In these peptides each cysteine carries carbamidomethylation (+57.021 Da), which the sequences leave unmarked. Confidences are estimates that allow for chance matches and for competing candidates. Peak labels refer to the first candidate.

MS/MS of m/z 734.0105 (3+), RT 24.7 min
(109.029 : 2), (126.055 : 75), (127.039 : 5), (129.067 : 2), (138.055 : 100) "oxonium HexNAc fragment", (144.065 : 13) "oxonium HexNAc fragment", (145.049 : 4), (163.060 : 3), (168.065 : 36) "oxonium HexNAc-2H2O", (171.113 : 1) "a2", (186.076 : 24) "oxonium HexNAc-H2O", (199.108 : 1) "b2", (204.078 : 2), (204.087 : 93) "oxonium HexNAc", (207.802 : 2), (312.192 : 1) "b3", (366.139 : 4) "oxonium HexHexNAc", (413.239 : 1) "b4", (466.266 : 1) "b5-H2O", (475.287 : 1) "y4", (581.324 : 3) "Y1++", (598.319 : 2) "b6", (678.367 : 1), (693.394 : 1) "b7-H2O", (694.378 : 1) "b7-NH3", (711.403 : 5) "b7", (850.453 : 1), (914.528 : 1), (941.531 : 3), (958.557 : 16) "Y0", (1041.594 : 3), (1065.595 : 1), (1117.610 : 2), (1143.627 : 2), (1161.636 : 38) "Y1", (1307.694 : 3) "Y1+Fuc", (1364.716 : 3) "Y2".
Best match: TPLTAN(HexNAc3Hex3Fuc1)ITK (0.90)
Modifications: an N-glycan of composition HexNAc3Hex3Fuc1 on N6 | Molecular formula: C90H154N14O48 | Calculated monoisotopic mass: 2199.0040 Da | Precursor mass error: +2.6 ppm | Intensity explained: 76% | Cleavages seen: 6 of 8 | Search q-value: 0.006 | Measured neutral mass: 2199.010 Da | Order not fixed by the main ion series: T1-P2, T8-K9

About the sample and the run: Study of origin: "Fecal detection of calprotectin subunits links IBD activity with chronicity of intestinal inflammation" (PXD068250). Sample source (organism): Homo sapiens. Proteins were digested with trypsin. Instrument: Orbitrap Eclipse, HCD.